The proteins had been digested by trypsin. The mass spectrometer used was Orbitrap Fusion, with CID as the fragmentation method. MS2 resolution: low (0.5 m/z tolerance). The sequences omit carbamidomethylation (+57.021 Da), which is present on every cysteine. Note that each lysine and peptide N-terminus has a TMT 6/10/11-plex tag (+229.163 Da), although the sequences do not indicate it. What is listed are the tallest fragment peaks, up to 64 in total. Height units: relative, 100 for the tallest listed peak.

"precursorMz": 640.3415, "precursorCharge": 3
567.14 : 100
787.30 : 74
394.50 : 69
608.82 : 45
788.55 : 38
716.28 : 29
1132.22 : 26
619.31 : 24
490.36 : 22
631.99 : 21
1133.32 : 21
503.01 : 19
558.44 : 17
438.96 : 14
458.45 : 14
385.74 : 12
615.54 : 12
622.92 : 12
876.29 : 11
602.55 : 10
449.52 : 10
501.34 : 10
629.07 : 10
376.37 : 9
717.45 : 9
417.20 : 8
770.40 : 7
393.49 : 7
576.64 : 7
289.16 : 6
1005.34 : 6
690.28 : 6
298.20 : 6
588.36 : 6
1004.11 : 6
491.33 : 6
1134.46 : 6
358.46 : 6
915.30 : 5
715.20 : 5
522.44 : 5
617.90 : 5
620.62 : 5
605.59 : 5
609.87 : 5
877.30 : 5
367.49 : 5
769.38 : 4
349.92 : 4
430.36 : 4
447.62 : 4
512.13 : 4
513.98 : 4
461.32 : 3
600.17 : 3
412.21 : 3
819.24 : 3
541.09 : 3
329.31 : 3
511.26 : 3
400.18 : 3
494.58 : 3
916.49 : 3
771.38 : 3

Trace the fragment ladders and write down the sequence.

Precursor m/z 640.3415, charge 3+, neutral mass 1918.003 Da.

y series, read from the C-terminus, starting from water plus a proton (19.018):
y1 376.37: +357.35 = K(+229.16)
y2 490.36: +113.99 = N
y3 619.31: +128.95 = E
y4 690.28: +70.97 = A
y5 787.30: +97.02 = P
y6 915.30: +128.00 = Q
Last y ion to whole peptide (MH+): 1003.71 = residues not identified by this step

From a start of one proton (1.007), the b ions read from the N-terminal end:
b1 329.31: +328.30 = V with the terminal +229.16
b3 501.34: +172.03 = a gap that could be A + T, or D + G
b4 588.36: +87.02 = S
b5 716.28: +127.92 = Q
b6 876.29: +160.01 = C(+57.02)

The complement of y 915.30 lies 128.43 from b 876.29: Q

Putting the steps together: V{172.03}SQCQQPAENK. This is not a full sequence.

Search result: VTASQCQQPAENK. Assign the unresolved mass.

172.03 Da is TA, whose residues add up to 172.085.
Total: 1917.998 Da calculated, 1918.003 Da from the precursor.

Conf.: 0.99
Peak annotations:
376.37: y(1)
490.36: y(2)
619.31: y(3)
690.28: y(4)
787.30: y(5)
394.50: y(5)²⁺
915.30: y(6)
458.45: y(6)²⁺
522.44: y(7)²⁺
602.55: y(8)²⁺
329.31: b(1)
501.34: b(3)
588.36: b(4)
716.28: b(5)
876.29: b(6)
438.96: b(6)²⁺
503.01: b(7)²⁺
567.14: b(8)²⁺
615.54: b(9)²⁺
769.38: y(5)-H2O
412.21: b(2)-H2O
491.33: y(2) isotope
717.45: b(5) isotope
877.30: b(6) isotope
916.49: y(6) isotope